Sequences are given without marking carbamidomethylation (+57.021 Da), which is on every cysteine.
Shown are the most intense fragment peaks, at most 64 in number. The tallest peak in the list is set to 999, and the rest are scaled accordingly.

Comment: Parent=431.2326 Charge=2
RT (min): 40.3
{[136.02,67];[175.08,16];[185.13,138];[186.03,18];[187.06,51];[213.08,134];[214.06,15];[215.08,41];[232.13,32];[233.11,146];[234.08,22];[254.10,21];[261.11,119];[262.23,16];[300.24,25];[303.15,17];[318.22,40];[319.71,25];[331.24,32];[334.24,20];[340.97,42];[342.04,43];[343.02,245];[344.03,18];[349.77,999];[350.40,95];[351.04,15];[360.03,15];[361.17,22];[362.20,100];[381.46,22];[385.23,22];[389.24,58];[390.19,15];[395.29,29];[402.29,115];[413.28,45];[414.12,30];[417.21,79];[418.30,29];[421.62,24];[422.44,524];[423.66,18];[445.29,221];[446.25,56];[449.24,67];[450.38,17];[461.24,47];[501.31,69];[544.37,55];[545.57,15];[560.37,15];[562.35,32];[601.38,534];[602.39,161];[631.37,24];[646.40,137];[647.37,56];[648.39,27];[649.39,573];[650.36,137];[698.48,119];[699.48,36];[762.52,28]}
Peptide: YPGVNVGR
Confidence in the match: very strong
Competing matches: none
Modifications: none | Intensity explained: 54% | Bond coverage: 6 of 7 | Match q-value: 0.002 | Cleavage: one end was not made by the enzyme | Residues whose order the peaks leave open: G7-R8
Assignments:
ion	m/z
y2	232.13
y3	331.24
y4	445.29
y5	544.37
y6	601.38
y7	698.48
y7++	349.77
b2	261.11
b3	318.22
b4	417.21
b3-H2O	300.24
a2	233.11
a4	389.24
precursor-H2O++	422.44
b4 13C	418.30
y4 13C	446.25
y6 13C	602.39
y7 13C	699.48

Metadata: Species sampled: Thermaerobacillus caldiproteolyticus. The sample: strain: 1A02591; material: culture supernatant (secretome); medium: casein medium (0.3% casein, 0.2% yeast extract, artificial seawater, pH 7.5); time: 12 h growth at 55°C; extract: TCA/acetone precipitated proteins, trypsin digest; genome: JAEILW000000000. Proteolysis: trypsin. The fragmentation method was CID, and the measurements were made on LTQ Orbitrap Elite. Low-resolution MS/MS; allow 0.5 m/z on fragment masses.